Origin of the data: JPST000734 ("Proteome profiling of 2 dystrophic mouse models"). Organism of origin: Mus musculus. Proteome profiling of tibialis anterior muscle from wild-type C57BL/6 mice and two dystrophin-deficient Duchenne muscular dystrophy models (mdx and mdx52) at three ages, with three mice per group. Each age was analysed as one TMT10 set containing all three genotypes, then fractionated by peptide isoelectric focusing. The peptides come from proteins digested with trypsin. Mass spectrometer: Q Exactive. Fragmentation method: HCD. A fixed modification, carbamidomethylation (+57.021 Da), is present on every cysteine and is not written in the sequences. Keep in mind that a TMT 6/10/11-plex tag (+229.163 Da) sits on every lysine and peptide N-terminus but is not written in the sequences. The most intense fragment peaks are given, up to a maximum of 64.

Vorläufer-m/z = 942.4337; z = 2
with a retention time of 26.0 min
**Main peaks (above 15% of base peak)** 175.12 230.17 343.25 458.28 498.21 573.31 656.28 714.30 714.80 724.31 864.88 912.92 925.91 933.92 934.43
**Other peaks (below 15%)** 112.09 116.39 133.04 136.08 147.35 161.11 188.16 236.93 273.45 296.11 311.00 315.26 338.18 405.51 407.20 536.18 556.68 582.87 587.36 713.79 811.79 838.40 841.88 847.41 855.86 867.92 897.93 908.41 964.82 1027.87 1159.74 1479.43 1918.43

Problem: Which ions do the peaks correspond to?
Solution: 175.12: y1 | 338.18: y2 | 498.21: y3 | 724.31: y5 | 656.28: y10²⁺ | 713.79: y11²⁺ | 343.25: b1 | 458.28: b2 | 573.31: b3 | 315.26: a1 | 933.92: p-NH3²⁺ | 112.09: Imm-R-NH3 | 133.04: Imm-C(cam) | 136.08: Imm-Y | 230.17: tag ion | 934.43: p-NH3²⁺ M+1

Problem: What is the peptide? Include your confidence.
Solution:
1. LDDSSCPRPECYR (high, 99%)

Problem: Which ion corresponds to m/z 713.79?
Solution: The peak at m/z 713.79 is assigned to y11²⁺, which represents the last 11 residues (DSSCPRPECYR), charge 2+.

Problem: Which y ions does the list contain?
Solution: y1, y2, y3, y5, y10 and y11.